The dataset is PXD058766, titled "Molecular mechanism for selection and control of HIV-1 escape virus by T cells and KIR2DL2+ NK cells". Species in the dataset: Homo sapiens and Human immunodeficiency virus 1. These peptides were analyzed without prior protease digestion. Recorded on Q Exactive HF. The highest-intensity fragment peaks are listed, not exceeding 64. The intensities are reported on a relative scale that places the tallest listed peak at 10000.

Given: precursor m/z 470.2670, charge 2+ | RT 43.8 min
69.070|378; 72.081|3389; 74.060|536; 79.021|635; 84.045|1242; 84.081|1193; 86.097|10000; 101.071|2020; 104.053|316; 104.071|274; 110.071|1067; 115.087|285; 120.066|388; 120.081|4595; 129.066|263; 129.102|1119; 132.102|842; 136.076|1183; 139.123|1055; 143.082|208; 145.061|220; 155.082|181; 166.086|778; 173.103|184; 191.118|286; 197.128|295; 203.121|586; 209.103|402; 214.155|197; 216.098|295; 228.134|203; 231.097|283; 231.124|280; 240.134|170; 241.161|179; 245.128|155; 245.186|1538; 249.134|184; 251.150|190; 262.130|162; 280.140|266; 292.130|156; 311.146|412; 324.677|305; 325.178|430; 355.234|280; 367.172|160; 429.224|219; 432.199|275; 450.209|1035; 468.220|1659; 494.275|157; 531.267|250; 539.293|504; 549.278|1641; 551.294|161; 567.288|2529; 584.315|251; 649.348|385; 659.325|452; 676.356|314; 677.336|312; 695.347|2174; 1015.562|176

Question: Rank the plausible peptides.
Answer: HAASTVQIL, almost certain

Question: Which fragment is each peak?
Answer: 72.081: imm(V), 74.060: imm(T), 84.045: imm(Q-NH3), 86.097: imm(L/I), 101.071: imm(Q), 110.071: imm(H), 115.087: internal AA-CO, 132.102: y1, 143.082: internal AA, 209.103: b2, 228.134: internal VQ, 245.186: y2, 262.130: b3-H2O, 280.140: b3, 355.234: y3-H2O, 367.172: b4, 450.209: b5-H2O, 468.220: b5, 539.293: a6, 549.278: b6-H2O, 567.288: b6, 677.336: b7-H2O, 695.347: b7

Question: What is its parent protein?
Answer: Nucleolar protein 58 (NOP58, Q9Y2X3, Homo sapiens), residues 311 to 319.

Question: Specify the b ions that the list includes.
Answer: b2, b3, b4, b5, b6 and b7.

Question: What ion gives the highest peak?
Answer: The annotation at m/z 86.097 is imm(L/I), which stands for the immonium ion of leucine or isoleucine.